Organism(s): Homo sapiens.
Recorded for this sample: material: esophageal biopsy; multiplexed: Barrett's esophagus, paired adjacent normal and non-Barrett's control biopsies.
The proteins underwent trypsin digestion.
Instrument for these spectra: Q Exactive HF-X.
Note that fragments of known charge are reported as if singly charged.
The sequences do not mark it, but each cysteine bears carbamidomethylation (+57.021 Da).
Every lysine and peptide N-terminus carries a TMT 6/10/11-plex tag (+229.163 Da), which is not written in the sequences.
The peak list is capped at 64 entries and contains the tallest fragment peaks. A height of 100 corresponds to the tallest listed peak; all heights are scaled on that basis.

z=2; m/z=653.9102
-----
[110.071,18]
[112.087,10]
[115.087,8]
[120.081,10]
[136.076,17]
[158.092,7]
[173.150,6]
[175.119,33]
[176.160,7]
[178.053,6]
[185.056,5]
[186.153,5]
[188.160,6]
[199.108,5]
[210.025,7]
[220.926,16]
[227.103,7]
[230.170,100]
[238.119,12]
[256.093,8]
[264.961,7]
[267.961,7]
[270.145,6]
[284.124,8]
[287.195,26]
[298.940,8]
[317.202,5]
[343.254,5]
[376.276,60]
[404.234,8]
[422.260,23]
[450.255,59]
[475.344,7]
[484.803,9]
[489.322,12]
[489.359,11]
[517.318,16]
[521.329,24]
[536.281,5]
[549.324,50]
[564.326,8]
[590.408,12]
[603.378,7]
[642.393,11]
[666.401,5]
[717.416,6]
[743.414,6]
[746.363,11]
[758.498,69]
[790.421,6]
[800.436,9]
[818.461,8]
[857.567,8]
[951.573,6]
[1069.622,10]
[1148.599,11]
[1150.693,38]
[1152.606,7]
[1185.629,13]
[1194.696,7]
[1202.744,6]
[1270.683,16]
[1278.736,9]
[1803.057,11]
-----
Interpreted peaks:
ion	m/z
y1	376.276
y2	489.359
y3	590.408
y5	758.498
y6	857.567
b1	287.195
b2	450.255
b3	549.324
b5	717.416
b6	818.461
a2	422.260
a3	521.329
int. PAT	270.145
Y immonium	136.076
intact tag	230.170
Top candidate: GYVPATIK, very strong
Mods: only the fixed ones; Molecular formula: C56[13C]8H105N11[15N]2O15; Mass error: -0.3 ppm; Backbone bonds with an ion: 6 of 7; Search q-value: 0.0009; Protein match: Signal transducer and activator of transcription 6 (STAT6, P42226); Residues: 640-647; Species: Homo sapiens; Precursor neutral mass: 1305.806 Da; Stretches of unproven order: P4-A5